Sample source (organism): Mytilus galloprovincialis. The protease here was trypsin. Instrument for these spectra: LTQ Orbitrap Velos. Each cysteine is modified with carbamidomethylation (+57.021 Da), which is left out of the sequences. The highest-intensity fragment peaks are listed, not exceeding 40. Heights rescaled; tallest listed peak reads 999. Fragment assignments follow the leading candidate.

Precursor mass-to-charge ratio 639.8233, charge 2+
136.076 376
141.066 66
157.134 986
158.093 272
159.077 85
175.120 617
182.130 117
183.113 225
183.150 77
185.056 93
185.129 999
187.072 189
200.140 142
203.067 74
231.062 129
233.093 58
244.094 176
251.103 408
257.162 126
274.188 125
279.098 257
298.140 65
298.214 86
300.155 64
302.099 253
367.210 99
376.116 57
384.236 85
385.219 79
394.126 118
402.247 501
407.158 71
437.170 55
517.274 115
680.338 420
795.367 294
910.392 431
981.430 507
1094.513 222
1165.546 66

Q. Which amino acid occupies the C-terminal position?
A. Arginine, written R.

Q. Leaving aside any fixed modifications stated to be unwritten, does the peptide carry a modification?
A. The answer is no.

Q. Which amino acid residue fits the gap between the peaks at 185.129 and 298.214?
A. Between the peaks lies a gap of 113.085, matching leucine or isoleucine (L/I), for which the residue mass is 113.084.

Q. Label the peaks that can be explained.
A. 175.120 (y1), 274.188 (y2), 402.247 (y3), 517.274 (y4), 680.338 (y5), 795.367 (y6), 910.392 (y7), 981.430 (y8), 1094.513 (y9), 1165.546 (y10), 185.129 (b2), 298.214 (b3), 158.093 (y1-NH3), 257.162 (y2-NH3), 384.236 (y3-H2O), 385.219 (y3-NH3), 157.134 (a2), 159.077 (int(AD-CO)), 187.072 (int(AD)), 203.067 (int(DD-CO)), 231.062 (int(DD)), 244.094 (int(DQ)), 251.103 (int(DY-CO)), 279.098 (int(DY)), 300.155 (int(LAD)), 302.099 (int(ADD)), 394.126 (int(DDY)), 407.158 (int(YDQ)), 136.076 (imm Y)

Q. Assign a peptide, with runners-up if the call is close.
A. LALADDYDQVR
Confidence: very high
Other candidates: none in contention